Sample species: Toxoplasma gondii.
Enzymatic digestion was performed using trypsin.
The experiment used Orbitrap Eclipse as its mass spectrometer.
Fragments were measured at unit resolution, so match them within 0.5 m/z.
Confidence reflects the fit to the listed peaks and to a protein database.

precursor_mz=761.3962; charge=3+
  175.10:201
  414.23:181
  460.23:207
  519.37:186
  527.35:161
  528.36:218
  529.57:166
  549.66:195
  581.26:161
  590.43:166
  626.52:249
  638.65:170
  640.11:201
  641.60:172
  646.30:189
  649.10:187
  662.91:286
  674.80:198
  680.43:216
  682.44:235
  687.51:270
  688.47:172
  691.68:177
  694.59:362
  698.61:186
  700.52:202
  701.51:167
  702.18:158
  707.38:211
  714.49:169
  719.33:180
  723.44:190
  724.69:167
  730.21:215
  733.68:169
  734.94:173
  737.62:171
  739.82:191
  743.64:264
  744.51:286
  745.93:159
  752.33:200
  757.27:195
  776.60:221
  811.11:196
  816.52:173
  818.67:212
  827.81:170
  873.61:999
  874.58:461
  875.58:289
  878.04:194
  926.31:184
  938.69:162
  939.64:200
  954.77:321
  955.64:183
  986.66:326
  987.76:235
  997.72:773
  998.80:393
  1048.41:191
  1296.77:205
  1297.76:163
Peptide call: STVSGPRPDGVGDALGENLLATR
Probability correct: 99%
Close rivals: none
Monoisotopic mass: 2281.1662 Da | Precursor mass error: +0.2 ppm | Explained intensity: 35% | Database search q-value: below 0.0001 | Residues whose order the peaks leave open: S1-V3, P6-V11, G12-A14, N18-L19, L20-T22
Peak annotations: 175.10 (y(1) +R) | 460.23 (y(4) +LAT) | 687.51 (y(6) +NL) | 816.52 (y(7) +E) | 873.61 (y(8) +G) | 986.66 (y(9) +L) | 926.31 (y(18)(2+)) | 954.77 (y(19)(2+) +G) | 997.72 (y(20)(2+) +S) | 527.35 (b(11)(2+)) | 1296.77 (b(14) +GDA) | 649.10 (b(14)(2+)) | 414.23 (b(5)-H2O) | 640.11 (b(14)-H2O(2+)) | 874.58 (y(8) M+1) | 987.76 (y(9) M+1) | 1297.76 (b(14) M+1)